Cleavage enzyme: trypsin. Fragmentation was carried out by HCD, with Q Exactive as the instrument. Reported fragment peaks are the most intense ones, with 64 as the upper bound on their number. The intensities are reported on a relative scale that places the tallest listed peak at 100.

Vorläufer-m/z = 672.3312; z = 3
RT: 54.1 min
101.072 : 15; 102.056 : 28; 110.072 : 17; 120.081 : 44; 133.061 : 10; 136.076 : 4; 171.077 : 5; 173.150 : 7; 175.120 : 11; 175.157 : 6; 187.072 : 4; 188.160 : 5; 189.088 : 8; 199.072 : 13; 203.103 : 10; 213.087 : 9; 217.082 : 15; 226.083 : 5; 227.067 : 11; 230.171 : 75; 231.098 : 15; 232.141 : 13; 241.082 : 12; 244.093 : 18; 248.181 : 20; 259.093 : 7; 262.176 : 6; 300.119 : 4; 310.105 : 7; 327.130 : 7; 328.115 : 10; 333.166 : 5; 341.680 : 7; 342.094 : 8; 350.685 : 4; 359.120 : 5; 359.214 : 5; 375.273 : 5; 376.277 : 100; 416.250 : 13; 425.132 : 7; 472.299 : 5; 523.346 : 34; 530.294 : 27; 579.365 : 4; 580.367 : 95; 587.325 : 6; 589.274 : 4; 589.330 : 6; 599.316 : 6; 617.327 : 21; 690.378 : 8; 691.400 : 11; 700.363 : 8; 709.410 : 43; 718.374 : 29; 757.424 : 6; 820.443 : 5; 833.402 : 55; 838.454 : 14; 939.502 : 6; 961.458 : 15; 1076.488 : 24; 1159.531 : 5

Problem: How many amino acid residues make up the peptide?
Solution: The peptide has 13 residues.

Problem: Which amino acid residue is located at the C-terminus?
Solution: K = lysine.

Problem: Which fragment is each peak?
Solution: 101.072: imm(Q) | 102.056: imm(E) | 120.081: imm(F) | 171.077: int ST-18 | 187.072: int EG | 189.088: int ST | 199.072: int TD-18 | 203.103: int TE-28 | 213.087: int TE-18 | 217.082: int TD | 230.171: intact tag | 231.098: int TE | 241.082: int EE-18 | 244.093: int DQ | 259.093: int EE | 262.176: y2(2+) | 359.120: int DQD | 376.277: y1 | 416.250: b1 | 523.346: y2 | 530.294: b2 | 580.367: y3 | 589.330: a3 | 599.316: b3-18 | 617.327: b3 | 690.378: a4 | 691.400: y4-18 | 700.363: b4-18 | 709.410: y4 | 718.374: b4 | 820.443: y5-18 | 833.402: b5 | 838.454: y5 | 939.502: y6 | 961.458: b6 | 1076.488: b7 | 1159.531: b8-18

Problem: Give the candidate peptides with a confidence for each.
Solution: {"(+229.16)-WNSTDQDTEEGFK(+229.16)": "99%"}